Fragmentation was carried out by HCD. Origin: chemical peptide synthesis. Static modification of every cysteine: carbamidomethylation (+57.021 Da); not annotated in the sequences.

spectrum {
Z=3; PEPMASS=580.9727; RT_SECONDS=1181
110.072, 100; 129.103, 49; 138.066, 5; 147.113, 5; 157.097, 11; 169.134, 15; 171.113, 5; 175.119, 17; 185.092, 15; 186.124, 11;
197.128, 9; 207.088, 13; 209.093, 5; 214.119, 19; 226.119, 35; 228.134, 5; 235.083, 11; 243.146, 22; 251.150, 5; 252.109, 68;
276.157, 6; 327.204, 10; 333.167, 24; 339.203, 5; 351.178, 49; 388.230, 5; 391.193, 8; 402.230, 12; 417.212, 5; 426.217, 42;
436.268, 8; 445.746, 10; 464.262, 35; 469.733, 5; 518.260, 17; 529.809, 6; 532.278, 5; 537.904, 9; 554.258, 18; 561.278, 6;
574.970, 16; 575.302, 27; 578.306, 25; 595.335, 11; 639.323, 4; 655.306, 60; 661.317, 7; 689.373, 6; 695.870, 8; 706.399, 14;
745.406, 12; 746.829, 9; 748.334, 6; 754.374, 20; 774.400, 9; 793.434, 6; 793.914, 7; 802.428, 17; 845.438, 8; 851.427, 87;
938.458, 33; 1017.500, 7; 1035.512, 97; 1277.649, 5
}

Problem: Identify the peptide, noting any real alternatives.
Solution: HNVINKPSPVTYSER
Conf.: confident

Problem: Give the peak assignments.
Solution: H immonium at 110.072; int. PS-CO at 157.097; int. PV-CO at 169.134; y1+ at 175.119; int. PS at 185.092; int. NV-CO at 186.124; int. PV at 197.128; int. NV at 214.119; int. IN at 228.134; b2-NH3+ at 235.083; int. NK at 243.146; b2+ at 252.109; int. NVI at 327.204; b3-H2O+ at 333.167; b3+ at 351.178; y3+ at 391.193; b7++ at 402.230; y7-H2O++ at 417.212; y7++ at 426.217; a4+ at 436.268; b8++ at 445.746; b4+ at 464.262; y8++ at 469.733; y9++ at 518.260; y4+ at 554.258; b5-NH3+ at 561.278; p-H2O+++ at 574.970; p-NH3+++ at 575.302; b5+ at 578.306; y11++ at 639.323; y5+ at 655.306; b6-NH3+ at 689.373; y12++ at 695.870; b6+ at 706.399; y13++ at 745.406; y6+ at 754.374; y14-NH3++ at 793.914; y14++ at 802.428; y7+ at 851.427; y8+ at 938.458; y9-H2O+ at 1017.500; y9+ at 1035.512; y11+ at 1277.649

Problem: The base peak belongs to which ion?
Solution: You are looking at H immonium at m/z 110.072, which corresponds to the immonium ion of histidine.